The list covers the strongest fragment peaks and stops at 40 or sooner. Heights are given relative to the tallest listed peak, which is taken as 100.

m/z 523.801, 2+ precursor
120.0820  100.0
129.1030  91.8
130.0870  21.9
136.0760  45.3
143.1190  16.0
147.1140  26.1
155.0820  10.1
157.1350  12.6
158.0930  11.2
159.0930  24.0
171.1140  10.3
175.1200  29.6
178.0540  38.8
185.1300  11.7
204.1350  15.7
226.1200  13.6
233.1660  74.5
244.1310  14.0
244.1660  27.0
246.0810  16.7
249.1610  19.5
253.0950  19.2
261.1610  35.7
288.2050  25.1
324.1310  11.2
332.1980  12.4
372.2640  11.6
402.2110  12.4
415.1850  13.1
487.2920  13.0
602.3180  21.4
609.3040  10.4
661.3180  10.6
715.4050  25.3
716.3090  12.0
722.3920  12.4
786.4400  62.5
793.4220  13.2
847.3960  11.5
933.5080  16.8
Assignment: LFALDDKPK (99%)
Molecular formula: C49H79N11O14
Theoretical neutral mass: 1045.5808 Da
Explained intensity: 60%
Cleavages seen: 8 of 8
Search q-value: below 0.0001
Observed mass: 1045.587 Da
Stretches of unproven order: none
Ion assignments:
120.0820	imm F
129.1030	y1-H2O+
233.1660	a2+
786.4400	y7+
261.1610	b2+
244.1660	y2+
147.1140	y1+
715.4050	y6+
130.0870	y1-NH3+
602.3180	y5+
933.5080	y8+
244.1310	internal-DK
415.1850	internal-ALDD
487.2920	y4+
157.1350	internal-AL-CO
332.1980	b3+
185.1300	internal-AL
372.2640	y3+

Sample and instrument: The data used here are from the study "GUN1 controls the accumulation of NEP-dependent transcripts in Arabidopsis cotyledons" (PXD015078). organism=Arabidopsis thaliana. Sample conditions: strain: Col-0; genotype: wild type; material: seedlings (cotyledons); treatment: lincomycin; time: 6 days after sowing; extract: soluble protein fraction. Enzyme: trypsin. Data were collected on Q Exactive.